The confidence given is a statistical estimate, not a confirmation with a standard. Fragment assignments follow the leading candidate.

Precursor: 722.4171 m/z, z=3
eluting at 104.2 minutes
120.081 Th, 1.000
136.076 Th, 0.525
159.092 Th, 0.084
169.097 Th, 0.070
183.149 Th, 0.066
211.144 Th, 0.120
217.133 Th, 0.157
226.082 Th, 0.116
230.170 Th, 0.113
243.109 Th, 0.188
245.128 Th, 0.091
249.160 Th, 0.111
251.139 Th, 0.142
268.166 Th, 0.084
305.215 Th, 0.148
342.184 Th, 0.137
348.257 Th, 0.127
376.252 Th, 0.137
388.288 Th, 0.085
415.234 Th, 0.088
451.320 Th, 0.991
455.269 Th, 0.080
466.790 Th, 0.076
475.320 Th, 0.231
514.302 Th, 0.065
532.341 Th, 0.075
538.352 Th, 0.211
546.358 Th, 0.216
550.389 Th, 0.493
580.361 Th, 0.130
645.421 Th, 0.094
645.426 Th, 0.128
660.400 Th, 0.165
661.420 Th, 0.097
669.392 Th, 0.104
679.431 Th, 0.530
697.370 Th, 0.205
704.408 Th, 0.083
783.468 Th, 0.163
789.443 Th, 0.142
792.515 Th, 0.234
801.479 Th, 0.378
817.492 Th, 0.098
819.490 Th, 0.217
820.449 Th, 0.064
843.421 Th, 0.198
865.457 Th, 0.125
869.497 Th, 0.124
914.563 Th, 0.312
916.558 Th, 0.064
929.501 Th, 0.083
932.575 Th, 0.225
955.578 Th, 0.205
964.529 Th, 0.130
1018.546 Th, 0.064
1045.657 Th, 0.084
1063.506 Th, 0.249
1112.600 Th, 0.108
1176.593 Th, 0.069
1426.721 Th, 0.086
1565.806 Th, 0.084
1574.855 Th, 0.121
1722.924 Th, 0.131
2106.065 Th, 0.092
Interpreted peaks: imm(F) = 120.08 | y1 = 451.32 | y3 = 679.43 | imm(Y) = 136.08 | y2 = 550.39 | y4 = 792.52 | b6 = 697.37 | y5 = 955.58 | b2 = 243.11 | tag ion = 305.22 | int(PLM) = 342.18 | b9 = 964.53 | b8 = 865.46 | int(PL) = 211.14 | b2-NH3 = 226.08 | y3-H2O = 661.42 | int(PAVF) = 415.23 | int(PAV) = 268.17 | int(PLML) = 455.27 | int(PA) = 169.10 | int(PL-CO) = 183.15 | int(PAVFV) = 514.30
Potential peptides: {"NQPLMLPAVFVYIEVK(+304.21)": "near certain"}
Modifications: a TMTpro tag on K16
Error: +0.2 ppm
Bond coverage: 9 of 15
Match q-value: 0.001
Organism: Rattus norvegicus
Neutral mass: 2164.229 Da
Order not fixed by the main ion series: N1-Q2, P3-L6, P7-A8, F10-V11

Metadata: Sample organism: Rattus norvegicus. Digestion was done with trypsin. Mass spectrometer: Q Exactive HF.